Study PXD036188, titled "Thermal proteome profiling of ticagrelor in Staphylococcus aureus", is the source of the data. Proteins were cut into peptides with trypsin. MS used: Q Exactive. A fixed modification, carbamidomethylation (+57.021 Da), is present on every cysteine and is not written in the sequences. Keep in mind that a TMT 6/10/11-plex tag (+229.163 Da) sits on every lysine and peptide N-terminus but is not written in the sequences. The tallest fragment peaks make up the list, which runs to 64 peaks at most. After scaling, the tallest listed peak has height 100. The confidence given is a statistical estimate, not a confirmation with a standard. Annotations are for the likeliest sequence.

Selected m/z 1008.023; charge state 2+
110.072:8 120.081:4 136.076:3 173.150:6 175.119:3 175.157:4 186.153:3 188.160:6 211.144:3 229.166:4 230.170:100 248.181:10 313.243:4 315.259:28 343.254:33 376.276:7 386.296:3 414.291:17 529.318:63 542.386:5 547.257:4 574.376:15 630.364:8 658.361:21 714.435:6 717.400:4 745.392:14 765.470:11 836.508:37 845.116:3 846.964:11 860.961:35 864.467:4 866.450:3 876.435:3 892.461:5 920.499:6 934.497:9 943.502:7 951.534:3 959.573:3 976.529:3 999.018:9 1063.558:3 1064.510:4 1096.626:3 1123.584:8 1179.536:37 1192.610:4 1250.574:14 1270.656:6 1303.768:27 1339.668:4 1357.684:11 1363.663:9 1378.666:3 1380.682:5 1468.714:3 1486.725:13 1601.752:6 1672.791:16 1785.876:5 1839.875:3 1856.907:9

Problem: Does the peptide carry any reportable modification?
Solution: The answer is no.

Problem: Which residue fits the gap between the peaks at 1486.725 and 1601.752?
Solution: The gap is 115.027, which matches aspartate (D), residue mass 115.027.

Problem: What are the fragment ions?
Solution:
120.081,immonium F
230.170,intact tag
315.259,a1
343.254,b1
386.296,a2
414.291,b2
529.318,b3
542.386,ALK internal
630.364,a4
658.361,b4
717.400,a5
745.392,b5
765.470,y4
836.508,y5
860.961,b12²⁺
864.467,a6
892.461,b6
934.497,b13²⁺
951.534,y6
999.018,prec-H2O²⁺
1064.510,b8
1123.584,y8
1179.536,b9
1250.574,b10
1270.656,y9
1339.668,y10-H2O
1357.684,y10
1363.663,b11
1468.714,y11-H2O
1486.725,y11
1601.752,y12
1672.791,y13

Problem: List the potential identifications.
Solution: IADESFDGDALKFE
Confidence: 0.99

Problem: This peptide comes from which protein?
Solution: Ferredoxin (EIH03_15600, A0AB37XN93), residues 16 to 29.